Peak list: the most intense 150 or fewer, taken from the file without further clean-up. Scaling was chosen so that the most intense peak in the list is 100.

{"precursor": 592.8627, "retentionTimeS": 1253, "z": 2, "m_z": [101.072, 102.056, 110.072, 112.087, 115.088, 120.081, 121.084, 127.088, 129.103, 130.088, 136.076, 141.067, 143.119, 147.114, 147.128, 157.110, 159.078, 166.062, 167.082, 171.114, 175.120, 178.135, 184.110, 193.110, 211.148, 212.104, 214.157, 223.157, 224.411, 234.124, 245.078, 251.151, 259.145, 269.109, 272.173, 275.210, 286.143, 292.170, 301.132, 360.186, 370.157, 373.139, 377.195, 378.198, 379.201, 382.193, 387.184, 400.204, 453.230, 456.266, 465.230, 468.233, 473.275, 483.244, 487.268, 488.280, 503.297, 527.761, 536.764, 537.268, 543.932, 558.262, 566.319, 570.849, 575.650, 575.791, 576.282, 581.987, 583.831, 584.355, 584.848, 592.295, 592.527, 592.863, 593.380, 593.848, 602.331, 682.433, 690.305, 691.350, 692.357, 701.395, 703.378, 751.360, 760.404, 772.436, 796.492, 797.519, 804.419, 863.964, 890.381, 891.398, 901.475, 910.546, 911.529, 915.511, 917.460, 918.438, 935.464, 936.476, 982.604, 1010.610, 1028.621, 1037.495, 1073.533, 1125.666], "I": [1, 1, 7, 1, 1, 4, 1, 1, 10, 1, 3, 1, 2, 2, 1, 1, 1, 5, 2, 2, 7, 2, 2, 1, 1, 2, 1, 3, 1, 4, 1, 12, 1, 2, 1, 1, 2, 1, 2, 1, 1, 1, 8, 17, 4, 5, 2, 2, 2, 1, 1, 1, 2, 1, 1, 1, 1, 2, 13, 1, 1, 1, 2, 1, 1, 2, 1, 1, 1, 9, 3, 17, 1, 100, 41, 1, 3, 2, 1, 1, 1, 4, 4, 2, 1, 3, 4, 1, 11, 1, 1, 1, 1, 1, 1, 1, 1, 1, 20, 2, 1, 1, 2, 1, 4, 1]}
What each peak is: 175.120: y1; 503.297: y4; 703.378: y6; 1028.621: y9; 682.433: b6; 1010.610: b9; 157.110: y1-H2O; 259.145: y2-NH3; 584.355: parent-NH3^2; 592.863: parent^2; 102.056: imm E; 112.087: imm R-NH3
Best candidate: RLLVAENLTR
Certainty: 90%
Modified residues: none; Monoisotopic mass: 1183.7037 Da; Share of listed intensity explained: 31%; Backbone bonds with an ion: 4 of 9; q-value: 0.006
Likely also present: LHMTHIMFR, charge 2, m/z 593.31; its peaks: 251.151: b2; 382.193: b3; 453.230: y3; 483.244: b4; 566.319: y4; 804.419: y6; 935.464: y7

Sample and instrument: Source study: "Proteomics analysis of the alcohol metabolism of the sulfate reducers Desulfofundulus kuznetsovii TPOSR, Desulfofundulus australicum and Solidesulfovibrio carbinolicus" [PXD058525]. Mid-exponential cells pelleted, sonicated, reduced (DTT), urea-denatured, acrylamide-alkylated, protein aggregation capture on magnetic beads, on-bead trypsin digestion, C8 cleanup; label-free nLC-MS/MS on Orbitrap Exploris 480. Experimental condition: material: cells; genotype: wild type; treatment: electron donor: methanol; dose: 20 mM; medium: sulfate basal medium with cobalt and vitamin B12; time: mid-exponential phase. Protein cleavage by trypsin. Instrument: Orbitrap Exploris 480, HCD.